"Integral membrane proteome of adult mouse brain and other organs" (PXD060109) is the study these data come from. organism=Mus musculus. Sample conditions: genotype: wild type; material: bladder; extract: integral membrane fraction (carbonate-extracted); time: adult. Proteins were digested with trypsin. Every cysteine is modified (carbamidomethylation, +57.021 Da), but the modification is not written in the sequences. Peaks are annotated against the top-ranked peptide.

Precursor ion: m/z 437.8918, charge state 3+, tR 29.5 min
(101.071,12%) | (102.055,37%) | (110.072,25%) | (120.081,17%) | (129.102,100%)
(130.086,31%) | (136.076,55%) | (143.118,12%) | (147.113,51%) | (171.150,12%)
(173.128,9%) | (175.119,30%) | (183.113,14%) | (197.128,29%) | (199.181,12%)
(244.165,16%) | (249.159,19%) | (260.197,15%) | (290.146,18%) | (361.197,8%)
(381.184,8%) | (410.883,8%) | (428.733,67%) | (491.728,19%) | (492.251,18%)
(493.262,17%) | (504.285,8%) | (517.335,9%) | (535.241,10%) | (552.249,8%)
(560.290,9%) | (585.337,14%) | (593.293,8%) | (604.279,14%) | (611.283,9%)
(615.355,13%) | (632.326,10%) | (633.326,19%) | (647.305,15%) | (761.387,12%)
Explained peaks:
mz,ion
147.113,y1 +K
260.197,y2 +L
517.335,y4 +EK
552.249,b4
129.102,y1-H2O
130.086,y1-NH3
102.055,immonium E
120.081,immonium F
Sequence: KFM[Oxidation]EENEKLK
Certainty: fairly high, 90%
Mods: oxidation on M3
Molecular formula: C57H94N14O19S
Calculated monoisotopic mass: 1310.6540 Da
Mass error: -0.4 ppm
Share of listed intensity explained: 33%
Protein: B-cell receptor-associated protein 29 (Bcap29, Q61334)
Species: Mus musculus
Order not shown by the fragments: K1-E4, E5-N6, E7-K8